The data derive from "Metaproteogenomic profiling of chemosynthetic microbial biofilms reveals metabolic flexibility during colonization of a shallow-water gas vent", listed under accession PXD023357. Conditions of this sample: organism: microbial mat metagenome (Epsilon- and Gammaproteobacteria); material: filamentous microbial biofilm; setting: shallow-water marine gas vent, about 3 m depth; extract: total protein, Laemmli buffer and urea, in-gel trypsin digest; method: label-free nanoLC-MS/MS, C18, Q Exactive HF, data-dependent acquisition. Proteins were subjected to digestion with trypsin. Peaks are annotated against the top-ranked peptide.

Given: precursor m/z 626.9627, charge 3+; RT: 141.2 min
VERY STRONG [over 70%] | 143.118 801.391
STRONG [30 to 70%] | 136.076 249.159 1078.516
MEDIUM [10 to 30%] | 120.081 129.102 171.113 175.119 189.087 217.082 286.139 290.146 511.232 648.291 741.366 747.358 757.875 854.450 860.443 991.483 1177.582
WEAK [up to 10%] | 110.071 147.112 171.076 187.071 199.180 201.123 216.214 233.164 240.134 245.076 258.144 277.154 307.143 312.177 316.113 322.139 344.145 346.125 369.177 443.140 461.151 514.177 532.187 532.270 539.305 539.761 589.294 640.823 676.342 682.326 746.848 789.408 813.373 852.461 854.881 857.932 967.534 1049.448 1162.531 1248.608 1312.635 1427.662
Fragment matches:
110.071: immonium H
120.081: immonium F
129.102: y1-18
143.118: a2
147.112: y1
171.113: b2
187.071: internal DA
189.087: internal SE-28
201.123: internal IS
217.082: internal SE
240.134: b3-18
245.076: internal ED
258.144: b3
286.139: internal DAV
307.143: y2
316.113: internal EDA
346.125: internal SEE
369.177: b4-18
461.151: internal SEED
511.232: y4
539.761: y9(2+)
589.294: y10(2+)
648.291: y5
682.326: y12(2+)
746.848: y13(2+)
747.358: y6
854.881: y15(2+)
860.443: y7
991.483: y8
1078.516: y9
1177.582: y10
1248.608: y11
Interpretation: GISEEDAVSMIVHGFC[+57.0215]K - very strong, 99%
Elemental formula: C80H127N21O27S2
Monoisotopic mass: 1877.8652 Da
Matched intensity: 52%
Bonds covered: 14 of 16
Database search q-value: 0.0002
Precursor neutral mass: 1877.866 Da
Order not fixed by the main ion series: G1-I2, G14-F15